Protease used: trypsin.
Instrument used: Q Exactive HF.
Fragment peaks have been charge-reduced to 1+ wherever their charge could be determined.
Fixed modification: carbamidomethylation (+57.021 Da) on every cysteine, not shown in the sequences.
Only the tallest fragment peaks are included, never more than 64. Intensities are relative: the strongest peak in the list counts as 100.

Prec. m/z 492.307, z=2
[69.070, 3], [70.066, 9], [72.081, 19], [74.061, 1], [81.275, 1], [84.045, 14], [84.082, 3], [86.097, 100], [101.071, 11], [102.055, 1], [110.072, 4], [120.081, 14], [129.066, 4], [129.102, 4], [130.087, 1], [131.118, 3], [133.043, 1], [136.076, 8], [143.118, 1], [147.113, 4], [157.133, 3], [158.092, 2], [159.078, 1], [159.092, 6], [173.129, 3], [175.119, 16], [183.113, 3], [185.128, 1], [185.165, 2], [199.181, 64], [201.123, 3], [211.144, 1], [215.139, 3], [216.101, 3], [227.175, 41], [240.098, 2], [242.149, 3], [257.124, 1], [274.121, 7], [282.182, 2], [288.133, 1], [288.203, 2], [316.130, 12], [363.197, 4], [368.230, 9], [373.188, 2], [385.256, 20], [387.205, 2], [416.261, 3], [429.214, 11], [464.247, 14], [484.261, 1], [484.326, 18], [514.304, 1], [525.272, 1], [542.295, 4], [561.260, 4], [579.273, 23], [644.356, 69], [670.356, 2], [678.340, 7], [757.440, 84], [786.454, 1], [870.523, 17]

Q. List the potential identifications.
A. ILICVPLR
Posterior probability: 0.99

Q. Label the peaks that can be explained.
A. 175.119 (y(1)); 288.203 (y(2)); 385.256 (y(3)); 484.326 (y(4)); 644.356 (y(5)); 757.440 (y(6)); 870.523 (y(7)); 227.175 (b(2)); 158.092 (y(1)-NH3); 368.230 (y(3)-NH3); 199.181 (a(2)); 211.144 (int(PL)); 274.121 (int(IC)); 373.188 (int(ICV)); 387.205 (int(LIC)); 70.066 (immonium P); 72.081 (immonium V); 86.097 (immonium L/I); 133.043 (immonium C(cam))